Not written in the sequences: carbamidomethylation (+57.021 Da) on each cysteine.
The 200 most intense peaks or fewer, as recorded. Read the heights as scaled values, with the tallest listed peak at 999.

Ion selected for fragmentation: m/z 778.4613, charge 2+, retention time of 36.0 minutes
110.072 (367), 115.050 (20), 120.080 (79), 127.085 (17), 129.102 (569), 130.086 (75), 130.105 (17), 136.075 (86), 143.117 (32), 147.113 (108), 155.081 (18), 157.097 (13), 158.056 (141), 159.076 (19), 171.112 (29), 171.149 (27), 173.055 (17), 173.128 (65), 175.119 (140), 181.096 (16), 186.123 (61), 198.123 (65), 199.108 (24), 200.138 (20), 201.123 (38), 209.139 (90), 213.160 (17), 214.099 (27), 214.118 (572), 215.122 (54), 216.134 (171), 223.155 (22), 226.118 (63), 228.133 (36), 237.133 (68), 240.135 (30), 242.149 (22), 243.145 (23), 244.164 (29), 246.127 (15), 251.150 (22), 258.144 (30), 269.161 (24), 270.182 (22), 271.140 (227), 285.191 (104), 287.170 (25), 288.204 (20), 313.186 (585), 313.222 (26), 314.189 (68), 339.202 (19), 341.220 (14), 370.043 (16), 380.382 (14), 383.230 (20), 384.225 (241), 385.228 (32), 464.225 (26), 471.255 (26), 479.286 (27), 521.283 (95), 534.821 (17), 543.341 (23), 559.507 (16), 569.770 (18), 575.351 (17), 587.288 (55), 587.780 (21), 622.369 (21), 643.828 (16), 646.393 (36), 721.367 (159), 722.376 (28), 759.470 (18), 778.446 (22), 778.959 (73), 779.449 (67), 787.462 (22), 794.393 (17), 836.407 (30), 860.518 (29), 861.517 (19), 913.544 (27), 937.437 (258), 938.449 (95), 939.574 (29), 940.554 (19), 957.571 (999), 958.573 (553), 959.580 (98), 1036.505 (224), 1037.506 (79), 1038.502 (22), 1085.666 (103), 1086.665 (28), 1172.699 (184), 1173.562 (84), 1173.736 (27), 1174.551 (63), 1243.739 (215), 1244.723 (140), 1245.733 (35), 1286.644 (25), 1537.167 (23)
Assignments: internal VA-CO (143.117) | internal AS (159.076) | internal VA (171.112) | internal LS-CO (173.128) | y1 (175.119) | internal PT-H2O (181.096) | a2 (186.123) | internal SK-H2O (198.123) | internal PT (199.108) | internal LS (201.123) | internal LV (213.160) | b2 (214.118) | b2 M+1 (215.122) | internal SK (216.134) | internal VAS-H2O (240.135) | internal VAS (258.144) | internal ASK-H2O (269.161) | a3 (285.191) | internal ASK (287.170) | b3 (313.186) | b3 M+1 (314.189) | internal PTLA (383.230) | b4 (384.225) | b4 M+1 (385.228) | b5 (471.255) | y9++ (479.286) | y10-NH3++ (534.821) | y10++ (543.341) | y5 (575.351) | y12++ (622.369) | y6 (646.393) | y7 (759.470) | y8 (860.518) | y8 M+1 (861.517) | y9-NH3 (940.554) | y9 (957.571) | y9 M+1 (958.573) | y9 M+2 (959.580) | y10 (1085.666) | y10 M+1 (1086.665) | y11 (1172.699) | y12 (1243.739)
Interpretation: [Carbamyl]-GLVASKPTLATLSVR - 0.99
Modifications: carbamylation on the N-terminus
Elemental formula: C68H122N20O21
Calculated monoisotopic mass: 1554.9093 Da
Precursor mass error: -0.8 ppm
Explained intensity: 54%
Backbone bonds with an ion: 10 of 14
From protein: Nischarin (NISCH, Q9Y2I1)
Taxon: Homo sapiens
Precursor neutral mass: 1554.908 Da
Order taken from the database: G1-L2, T11-V14

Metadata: Species: Homo sapiens. Experimental condition: material: lung tissue; clinical group: lung squamous cell carcinoma tumor; method: label-free LC-MS/MS, Q Exactive, basic reversed-phase fractionation; fraction: bRPLC fraction 09. The digest was prepared with trypsin. Spectra were acquired by HCD fragmentation.